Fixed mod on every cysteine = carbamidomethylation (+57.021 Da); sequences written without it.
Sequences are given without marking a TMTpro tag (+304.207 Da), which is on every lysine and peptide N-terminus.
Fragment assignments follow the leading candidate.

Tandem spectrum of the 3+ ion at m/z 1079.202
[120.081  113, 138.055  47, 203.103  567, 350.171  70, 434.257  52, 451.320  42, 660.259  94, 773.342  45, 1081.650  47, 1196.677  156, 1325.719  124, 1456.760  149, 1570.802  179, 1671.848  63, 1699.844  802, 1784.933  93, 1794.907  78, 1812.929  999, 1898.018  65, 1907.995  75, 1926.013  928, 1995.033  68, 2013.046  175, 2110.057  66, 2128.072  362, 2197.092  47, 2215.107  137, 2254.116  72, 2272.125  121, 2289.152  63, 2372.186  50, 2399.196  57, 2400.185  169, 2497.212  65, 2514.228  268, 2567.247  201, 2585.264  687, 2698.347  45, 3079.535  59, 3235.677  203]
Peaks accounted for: 120.081 Imm-F; 203.103 y2+; 350.171 y3+; 434.257 b1+; 1081.650 b4+; 1196.677 b5+; 1325.719 b6+; 1456.760 b7+; 1570.802 b8+; 1671.848 a9+; 1699.844 b9+; 1784.933 a10+; 1794.907 b10-H2O+; 1812.929 b10+; 1898.018 a11+; 1907.995 b11-H2O+; 1926.013 b11+; 1995.033 b12-H2O+; 2013.046 b12+; 2110.057 b13-H2O+; 2128.072 b13+; 2197.092 b14-H2O+; 2215.107 b14+; 2254.116 b15-H2O+; 2272.125 b15+; 2372.186 a16+; 2400.185 b16+; 2497.212 b17-NH3+; 2514.228 b17+; 2567.247 b18-H2O+; 2585.264 b18+; 2698.347 b19+
Match: ESKQN[Deamidated]EMNELISDSGQNAITSFPS
Conf.: 98%
Next best: none
Theoretical neutral mass: 3234.5847 Da; Matched intensity: 92%; Backbone bonds with an ion: 19 of 23; Protein match: Gap junction protein (Gjb6, A6KHB2); Location: 238-261; Precursor neutral mass: 3234.584 Da

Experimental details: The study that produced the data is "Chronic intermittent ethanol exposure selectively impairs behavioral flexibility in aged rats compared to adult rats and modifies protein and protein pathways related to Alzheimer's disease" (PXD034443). Sampled organism(s): Rattus norvegicus. Experimental condition: material: hippocampus; time: young adult (8 weeks old at start); tmt mix: ethanol gavage and water gavage rats; fraction: 16. Proteins were proteolysed with trypsin. The data come from Q Exactive HF.